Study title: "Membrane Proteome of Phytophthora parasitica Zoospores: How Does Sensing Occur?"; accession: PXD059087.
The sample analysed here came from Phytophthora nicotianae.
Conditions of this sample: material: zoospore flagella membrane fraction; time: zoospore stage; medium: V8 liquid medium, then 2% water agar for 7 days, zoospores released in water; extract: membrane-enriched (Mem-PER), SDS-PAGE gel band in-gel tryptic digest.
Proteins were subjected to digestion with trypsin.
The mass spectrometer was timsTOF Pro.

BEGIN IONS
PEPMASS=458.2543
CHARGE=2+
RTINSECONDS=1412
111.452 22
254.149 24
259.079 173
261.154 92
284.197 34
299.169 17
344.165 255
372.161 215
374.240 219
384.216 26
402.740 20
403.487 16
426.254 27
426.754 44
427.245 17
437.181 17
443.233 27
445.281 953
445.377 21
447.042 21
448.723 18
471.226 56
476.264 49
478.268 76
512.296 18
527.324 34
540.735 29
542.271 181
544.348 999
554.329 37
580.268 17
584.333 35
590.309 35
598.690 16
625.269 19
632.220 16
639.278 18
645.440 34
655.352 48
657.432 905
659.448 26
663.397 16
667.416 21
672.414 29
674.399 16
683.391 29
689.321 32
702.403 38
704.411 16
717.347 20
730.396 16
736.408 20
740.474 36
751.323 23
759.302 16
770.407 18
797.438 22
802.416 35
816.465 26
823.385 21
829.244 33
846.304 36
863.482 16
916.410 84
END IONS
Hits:
1) (-17.03)-QM(+15.99)IVAINK: almost certain, 99%
Elemental formula: C40H70N10O12S; Precursor error: +4.9 ppm; Matched intensity: 79%; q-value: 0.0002; Precursor neutral mass: 914.494 Da
Labelled peaks:
259.079: b2
261.154: y2
284.197: int. IVA
344.165: a3
372.161: b3
374.240: y3
402.740: y7(2+)
426.254: precursor-CH4SO(2+)
443.233: a4
445.281: y4
471.226: b4
478.268: b5-CH4SO
527.324: y5-NH3
542.271: b5
544.348: y5
655.352: b6
657.432: y6
740.474: y7-CH4SO